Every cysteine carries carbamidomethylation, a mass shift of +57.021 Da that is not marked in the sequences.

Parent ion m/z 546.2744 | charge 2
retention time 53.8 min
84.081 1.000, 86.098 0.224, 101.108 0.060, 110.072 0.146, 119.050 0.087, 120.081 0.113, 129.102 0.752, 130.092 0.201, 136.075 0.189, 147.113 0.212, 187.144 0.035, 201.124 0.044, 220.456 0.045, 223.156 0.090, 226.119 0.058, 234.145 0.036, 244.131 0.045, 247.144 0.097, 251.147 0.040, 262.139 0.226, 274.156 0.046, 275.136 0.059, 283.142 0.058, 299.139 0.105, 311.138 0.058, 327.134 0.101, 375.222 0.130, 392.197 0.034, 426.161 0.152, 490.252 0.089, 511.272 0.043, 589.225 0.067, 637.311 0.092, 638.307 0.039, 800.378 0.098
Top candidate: KYYFDIDK
Posterior probability: 99%
Could also be: none close
Modified residues: none; Calculated monoisotopic mass: 1090.5335 Da; Precursor error: +0.7 ppm; Matched intensity: 73%; Cleavages seen: 6 of 7; Source protein: Uncharacterized protein (SP_1145, A0A0H2UQ82); Position in protein: 379-386; Species: Streptococcus pneumoniae; Neutral mass: 1090.534 Da; Order not shown by the fragments: K1-Y2
Annotated peaks: 147.113 [y1] | 262.139 [y2] | 375.222 [y3] | 490.252 [y4] | 637.311 [y5] | 800.378 [y6] | 129.102 [y1-H2O] | 244.131 [y2-H2O] | 274.156 [b2-H2O] | 275.136 [b2-NH3] | 101.108 [a1] | 426.161 [internal-YFD] | 589.225 [internal-YYFD] | 84.081 [imm K-NH3] | 86.098 [imm L/I] | 120.081 [imm F] | 136.075 [imm Y]

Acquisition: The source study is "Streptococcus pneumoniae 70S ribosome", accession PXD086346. The analysed material came from Streptococcus pneumoniae TIGR4. Recorded for this sample: strain: TIGR4; material: purified 70S ribosome; genotype: wild type; extract: in-gel trypsin digest, three gel slices. Proteins were subjected to digestion with trypsin. The mass spectrometer used for acquisition was Q Exactive HF.